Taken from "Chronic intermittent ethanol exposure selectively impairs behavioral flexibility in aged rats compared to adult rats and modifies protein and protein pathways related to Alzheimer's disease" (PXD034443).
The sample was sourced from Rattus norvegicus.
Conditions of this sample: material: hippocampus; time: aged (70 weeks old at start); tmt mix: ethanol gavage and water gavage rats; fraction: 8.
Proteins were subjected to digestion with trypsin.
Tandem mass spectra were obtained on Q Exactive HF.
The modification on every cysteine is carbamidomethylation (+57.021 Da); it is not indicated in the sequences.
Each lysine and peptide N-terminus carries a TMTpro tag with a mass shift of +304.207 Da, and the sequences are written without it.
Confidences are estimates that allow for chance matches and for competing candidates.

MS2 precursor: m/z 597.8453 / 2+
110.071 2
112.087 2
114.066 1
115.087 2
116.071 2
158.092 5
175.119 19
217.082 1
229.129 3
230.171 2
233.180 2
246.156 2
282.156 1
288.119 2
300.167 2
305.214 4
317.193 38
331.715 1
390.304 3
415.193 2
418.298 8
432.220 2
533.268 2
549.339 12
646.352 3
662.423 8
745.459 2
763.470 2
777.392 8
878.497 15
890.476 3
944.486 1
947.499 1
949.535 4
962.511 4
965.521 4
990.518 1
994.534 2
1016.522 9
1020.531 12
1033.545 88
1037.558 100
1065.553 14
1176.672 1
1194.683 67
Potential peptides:
1) LMITDAAR: firm
Formula: C45[13C]7H92N12[15N]2O15S | Explained intensity: 46% | Cleavages seen: 7 of 7 | Source protein: Microtubule-associated protein 1B (Map1b, P15205) | Residues: 126-133 | Measured neutral mass: 1193.676 Da
Identified fragments: 175.119 = y1 | 246.156 = y2 | 317.193 = y3 | 432.220 = y4 | 533.268 = y5 | 646.352 = y6 | 777.392 = y7 | 418.298 = b1 | 549.339 = b2 | 662.423 = b3 | 763.470 = b4 | 878.497 = b5 | 949.535 = b6 | 158.092 = y1-NH3 | 229.129 = y2-NH3 | 300.167 = y3-NH3 | 415.193 = y4-NH3 | 745.459 = b4-H2O | 390.304 = a1 | 1194.683 = precursor | 288.119 = int TDA | 112.087 = R-NH3 immonium | 305.214 = cleaved tag